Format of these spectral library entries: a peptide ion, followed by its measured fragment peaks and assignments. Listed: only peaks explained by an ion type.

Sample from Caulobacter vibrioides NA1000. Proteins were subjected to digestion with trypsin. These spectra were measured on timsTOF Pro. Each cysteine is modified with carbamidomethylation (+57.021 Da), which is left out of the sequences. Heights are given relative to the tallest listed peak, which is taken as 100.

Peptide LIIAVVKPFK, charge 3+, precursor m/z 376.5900
-----
294.184 / 12 "y2"
327.237 / 4 "internal VVK"
391.235 / 100 "y3"
394.751 / 18 "y7++"
501.316 / 16 "y4-H2O"
502.311 / 8 "y4-NH3"
519.331 / 18 "y4"
618.392 / 40 "y5"
717.460 / 46 "y6"
788.503 / 76 "y7"
-----
ID confidence: very high, 99%